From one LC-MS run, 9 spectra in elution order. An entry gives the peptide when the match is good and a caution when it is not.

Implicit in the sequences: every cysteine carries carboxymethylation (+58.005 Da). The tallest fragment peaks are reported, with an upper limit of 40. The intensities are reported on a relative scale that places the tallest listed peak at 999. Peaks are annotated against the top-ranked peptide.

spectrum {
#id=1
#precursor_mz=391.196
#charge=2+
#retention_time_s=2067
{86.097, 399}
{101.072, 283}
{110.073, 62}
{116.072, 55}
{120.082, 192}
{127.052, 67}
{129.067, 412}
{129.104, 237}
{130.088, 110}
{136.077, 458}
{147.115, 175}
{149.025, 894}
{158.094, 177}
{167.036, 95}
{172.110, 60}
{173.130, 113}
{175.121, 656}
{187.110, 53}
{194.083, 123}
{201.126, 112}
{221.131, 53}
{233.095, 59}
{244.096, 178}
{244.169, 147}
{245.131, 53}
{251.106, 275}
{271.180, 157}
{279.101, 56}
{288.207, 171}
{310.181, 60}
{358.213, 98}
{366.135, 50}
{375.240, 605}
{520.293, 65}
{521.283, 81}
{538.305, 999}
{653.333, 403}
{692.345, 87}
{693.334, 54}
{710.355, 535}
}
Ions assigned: 175.121: y1+, 288.207: y2+, 375.240: y3+, 538.305: y4+, 653.333: y5+, 710.355: y6+, 129.067: b2+, 244.096: b3+, 158.094: y1-NH3+, 271.180: y2-NH3+, 358.213: y3-NH3+, 520.293: y4-H2O+, 521.283: y4-NH3+, 692.345: y6-H2O+, 693.334: y6-NH3+, 101.072: a2+, 173.130: internal SL-CO, 201.126: internal SL, 233.095: internal YS-H2O, 251.106: internal YS, 279.101: internal DY, 366.135: internal DYS, 86.097: L/I immonium, 136.077: Y immonium
Proposed sequence: AGDYSLR (probable, 95%)
Mods: none
Formula: C33H52N10O12
Share of listed intensity explained: 73%
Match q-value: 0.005
Stretches of unproven order: none

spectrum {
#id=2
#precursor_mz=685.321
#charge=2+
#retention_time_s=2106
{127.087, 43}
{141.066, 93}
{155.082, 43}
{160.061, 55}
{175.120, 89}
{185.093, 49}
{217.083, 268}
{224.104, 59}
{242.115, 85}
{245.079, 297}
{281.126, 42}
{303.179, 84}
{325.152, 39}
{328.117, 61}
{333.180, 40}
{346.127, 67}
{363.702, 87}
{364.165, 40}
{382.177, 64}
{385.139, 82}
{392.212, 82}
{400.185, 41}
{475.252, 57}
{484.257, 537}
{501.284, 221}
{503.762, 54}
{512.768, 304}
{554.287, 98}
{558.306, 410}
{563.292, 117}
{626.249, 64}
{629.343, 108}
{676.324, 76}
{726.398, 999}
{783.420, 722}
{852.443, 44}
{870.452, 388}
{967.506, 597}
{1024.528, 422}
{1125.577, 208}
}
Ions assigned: no assignments
Proposed sequence: none found

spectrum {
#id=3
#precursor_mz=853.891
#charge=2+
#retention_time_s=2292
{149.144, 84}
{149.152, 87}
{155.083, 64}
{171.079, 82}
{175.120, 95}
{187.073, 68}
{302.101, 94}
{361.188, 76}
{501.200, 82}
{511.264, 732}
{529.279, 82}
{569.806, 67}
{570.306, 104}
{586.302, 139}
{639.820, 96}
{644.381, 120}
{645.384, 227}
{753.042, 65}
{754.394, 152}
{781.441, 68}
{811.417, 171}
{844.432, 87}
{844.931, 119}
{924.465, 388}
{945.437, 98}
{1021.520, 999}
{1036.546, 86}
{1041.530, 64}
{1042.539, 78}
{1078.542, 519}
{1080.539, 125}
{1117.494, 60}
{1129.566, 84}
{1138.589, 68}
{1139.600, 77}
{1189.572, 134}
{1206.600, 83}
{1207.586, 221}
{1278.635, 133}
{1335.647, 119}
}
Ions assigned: no assignments
Proposed sequence: no reliable match

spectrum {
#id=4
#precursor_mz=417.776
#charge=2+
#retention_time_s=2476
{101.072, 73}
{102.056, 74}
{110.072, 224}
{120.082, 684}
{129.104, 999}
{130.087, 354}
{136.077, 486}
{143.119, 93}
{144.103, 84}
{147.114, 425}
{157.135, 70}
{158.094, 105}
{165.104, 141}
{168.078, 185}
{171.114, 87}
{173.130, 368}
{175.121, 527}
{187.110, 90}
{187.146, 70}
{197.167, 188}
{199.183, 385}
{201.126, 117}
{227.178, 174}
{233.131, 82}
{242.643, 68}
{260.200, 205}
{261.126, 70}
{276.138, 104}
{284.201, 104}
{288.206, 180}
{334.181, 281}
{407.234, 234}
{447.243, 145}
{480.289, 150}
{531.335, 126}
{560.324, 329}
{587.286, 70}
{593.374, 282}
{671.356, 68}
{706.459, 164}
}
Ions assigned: 147.114: y1+, 260.200: y2+, 480.289: y4+, 593.374: y5+, 706.459: y6+, 129.104: y1-H2O+, 130.087: y1-NH3+, 284.201: internal ILG, 334.181: internal LGY, 136.077: Y immonium
Proposed sequence: KILGYIK (uncertain, 55%); or KLLGYLK (outside chance, 35%)

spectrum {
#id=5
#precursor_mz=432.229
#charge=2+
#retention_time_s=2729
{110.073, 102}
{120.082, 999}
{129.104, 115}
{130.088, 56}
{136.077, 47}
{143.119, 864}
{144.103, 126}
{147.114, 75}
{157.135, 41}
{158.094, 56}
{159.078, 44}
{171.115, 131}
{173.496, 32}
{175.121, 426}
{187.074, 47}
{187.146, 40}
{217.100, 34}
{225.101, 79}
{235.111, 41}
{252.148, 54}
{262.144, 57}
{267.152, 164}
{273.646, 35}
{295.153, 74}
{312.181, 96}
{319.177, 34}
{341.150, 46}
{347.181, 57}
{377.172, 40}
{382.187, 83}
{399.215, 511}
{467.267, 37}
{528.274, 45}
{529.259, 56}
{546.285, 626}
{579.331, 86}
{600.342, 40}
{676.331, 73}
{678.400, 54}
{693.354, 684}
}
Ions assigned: 175.121: y1+, 312.181: y2+, 399.215: y3+, 546.285: y4+, 273.646: y4++, 693.354: y5+, 347.181: y5++, 171.115: b2+, 158.094: y1-NH3+, 295.153: y2-NH3+, 382.187: y3-NH3+, 528.274: y4-H2O+, 529.259: y4-NH3+, 676.331: y5-NH3+, 143.119: a2+, 217.100: internal FS-H2O, 225.101: internal SH, 235.111: internal FS, 110.073: H immonium, 120.082: F immonium
Proposed sequence: GIFFSHR (probable, 90%)
Mods: none
Formula: C41H58N12O9
Share of listed intensity explained: 80%
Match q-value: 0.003
Stretches of unproven order: G1-I2

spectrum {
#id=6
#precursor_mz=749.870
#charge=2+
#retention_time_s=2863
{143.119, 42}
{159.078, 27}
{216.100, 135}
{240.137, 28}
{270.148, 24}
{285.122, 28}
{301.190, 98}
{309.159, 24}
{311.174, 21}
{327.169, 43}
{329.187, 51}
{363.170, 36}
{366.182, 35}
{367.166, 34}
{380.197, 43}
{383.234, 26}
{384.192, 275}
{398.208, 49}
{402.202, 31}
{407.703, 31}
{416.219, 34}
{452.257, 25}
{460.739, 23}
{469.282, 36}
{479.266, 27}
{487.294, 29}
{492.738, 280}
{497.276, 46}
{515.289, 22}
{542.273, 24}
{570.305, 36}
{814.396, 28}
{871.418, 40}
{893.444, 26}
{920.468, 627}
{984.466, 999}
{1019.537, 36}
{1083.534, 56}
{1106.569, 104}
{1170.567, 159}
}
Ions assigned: no assignments
Proposed sequence: not identified

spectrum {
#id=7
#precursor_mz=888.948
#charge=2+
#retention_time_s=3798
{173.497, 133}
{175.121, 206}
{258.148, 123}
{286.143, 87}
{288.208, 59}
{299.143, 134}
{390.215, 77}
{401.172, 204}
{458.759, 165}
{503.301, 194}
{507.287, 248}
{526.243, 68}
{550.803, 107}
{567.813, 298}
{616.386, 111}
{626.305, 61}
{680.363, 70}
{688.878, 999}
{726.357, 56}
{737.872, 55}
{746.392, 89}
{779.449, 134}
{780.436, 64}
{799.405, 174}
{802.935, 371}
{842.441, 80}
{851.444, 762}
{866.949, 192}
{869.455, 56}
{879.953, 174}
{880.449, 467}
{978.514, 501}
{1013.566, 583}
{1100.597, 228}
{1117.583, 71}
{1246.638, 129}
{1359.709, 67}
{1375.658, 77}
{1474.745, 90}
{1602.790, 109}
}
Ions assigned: no assignments
Proposed sequence: no confident match

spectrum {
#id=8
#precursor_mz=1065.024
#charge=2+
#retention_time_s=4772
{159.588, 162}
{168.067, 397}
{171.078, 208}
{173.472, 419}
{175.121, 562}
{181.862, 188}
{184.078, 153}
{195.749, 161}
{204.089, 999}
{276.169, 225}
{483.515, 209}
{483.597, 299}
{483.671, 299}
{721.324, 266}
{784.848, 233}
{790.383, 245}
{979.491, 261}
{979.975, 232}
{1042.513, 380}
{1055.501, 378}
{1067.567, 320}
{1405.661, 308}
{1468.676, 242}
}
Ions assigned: no assignments
Proposed sequence: no reliable match

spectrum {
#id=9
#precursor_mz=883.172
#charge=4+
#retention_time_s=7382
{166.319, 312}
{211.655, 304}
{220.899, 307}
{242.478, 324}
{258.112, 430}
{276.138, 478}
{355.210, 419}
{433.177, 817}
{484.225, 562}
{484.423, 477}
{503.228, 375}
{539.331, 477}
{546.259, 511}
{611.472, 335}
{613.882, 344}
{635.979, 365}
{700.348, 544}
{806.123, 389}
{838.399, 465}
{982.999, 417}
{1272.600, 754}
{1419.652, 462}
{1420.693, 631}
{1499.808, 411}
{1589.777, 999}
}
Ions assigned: no assignments
Proposed sequence: unidentified

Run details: This sample is of Sus scrofa origin. Cleaved with trypsin. Instrument used: Orbitrap Fusion.